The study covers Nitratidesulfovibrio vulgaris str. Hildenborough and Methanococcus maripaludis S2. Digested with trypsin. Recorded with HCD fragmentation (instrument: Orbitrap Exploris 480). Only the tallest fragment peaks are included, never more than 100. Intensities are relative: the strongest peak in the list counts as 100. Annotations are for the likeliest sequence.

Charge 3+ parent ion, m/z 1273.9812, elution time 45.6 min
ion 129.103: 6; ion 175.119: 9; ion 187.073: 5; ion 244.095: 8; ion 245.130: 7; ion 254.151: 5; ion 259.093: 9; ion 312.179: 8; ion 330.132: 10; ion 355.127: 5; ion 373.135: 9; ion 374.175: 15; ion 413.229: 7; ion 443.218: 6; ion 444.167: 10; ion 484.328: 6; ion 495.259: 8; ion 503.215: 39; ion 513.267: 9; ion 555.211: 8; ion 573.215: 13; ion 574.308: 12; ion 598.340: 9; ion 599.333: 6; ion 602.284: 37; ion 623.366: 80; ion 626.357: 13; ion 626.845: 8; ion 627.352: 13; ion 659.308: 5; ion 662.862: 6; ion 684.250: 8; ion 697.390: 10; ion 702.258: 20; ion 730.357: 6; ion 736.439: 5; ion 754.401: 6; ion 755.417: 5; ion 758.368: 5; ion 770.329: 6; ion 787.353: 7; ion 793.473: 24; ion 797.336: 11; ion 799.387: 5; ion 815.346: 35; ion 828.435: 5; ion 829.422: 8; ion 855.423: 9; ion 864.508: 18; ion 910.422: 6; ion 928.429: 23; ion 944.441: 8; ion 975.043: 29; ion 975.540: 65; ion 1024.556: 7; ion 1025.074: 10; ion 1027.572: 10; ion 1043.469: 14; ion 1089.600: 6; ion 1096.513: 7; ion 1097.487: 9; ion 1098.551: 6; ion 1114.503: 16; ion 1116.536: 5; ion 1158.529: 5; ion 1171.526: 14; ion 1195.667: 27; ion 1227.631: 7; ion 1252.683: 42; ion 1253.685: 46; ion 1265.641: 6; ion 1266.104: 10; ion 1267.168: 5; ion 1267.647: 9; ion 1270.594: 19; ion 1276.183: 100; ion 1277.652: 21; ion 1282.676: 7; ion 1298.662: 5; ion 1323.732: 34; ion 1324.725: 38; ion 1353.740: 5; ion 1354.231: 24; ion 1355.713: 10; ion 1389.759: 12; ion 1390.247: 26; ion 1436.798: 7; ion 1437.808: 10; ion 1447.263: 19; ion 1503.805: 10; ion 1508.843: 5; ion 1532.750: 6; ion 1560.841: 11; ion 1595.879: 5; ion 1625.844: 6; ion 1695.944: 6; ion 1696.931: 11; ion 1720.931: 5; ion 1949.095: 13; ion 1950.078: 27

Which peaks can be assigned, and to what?
175.12 y1 +R, 312.18 y2 +H, 413.23 y3 +T, 623.37 y5 +PL, 736.44 y6 +I, 793.47 y7 +G, 864.51 y8 +A, 1027.57 y9 +Y, 1195.67 y11 +PA, 598.34 y11++, 1252.68 y12 +G, 626.85 y12++, 1323.73 y13 +A, 1436.80 y14 +I, 1695.94 y17 +TSA, 1949.10 y20 +PGV, 975.04 y20++, 1024.56 y21++ +V, 1353.74 y27++, 244.10 b3 +GGE, 373.14 b4 +E, 444.17 b5 +A, 573.22 b6 +E, 702.26 b7 +E, 815.35 b8 +L, 928.43 b9 +L, 1043.47 b10 +D, 1114.50 b11 +A, 1171.53 b12 +G, 1270.59 b13 +V, 1267.17 y25-NH3++, 355.13 b4-H2O, 555.21 b6-H2O, 684.25 b7-H2O, 797.34 b8-H2O, 910.42 b9-H2O, 787.35 a8, 187.07 internal-GE, 245.13 internal-PF, 254.15 internal-GVP, 259.09 internal-EE, 330.13 internal-EEA, 374.18 internal-PFE, 443.22 internal-AEEL, 503.22 internal-PFEE, 513.27 internal-PGVTSA, 602.28 internal-PFEEV, 975.54 y20++ iso1, 1253.69 y12 iso1, 1324.73 y13 iso1, 1437.81 y14 iso1

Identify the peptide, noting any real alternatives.
GGEEAEELLDAGVPFEEVPGVTSAIAGPAYAGIPLTHR
Confidence: 99%

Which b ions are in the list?
b3, b4, b5, b6, b7, b8, b9, b10, b11, b12 and b13.

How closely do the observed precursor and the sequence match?
Compared with the calculated m/z (1273.9740), the error amounts to +5.6 ppm.

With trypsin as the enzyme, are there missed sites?
No.

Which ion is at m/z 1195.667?
The peak at m/z 1195.667 belongs to y11, i.e. the last 11 residues (PAYAGIPLTHR), charge 1+.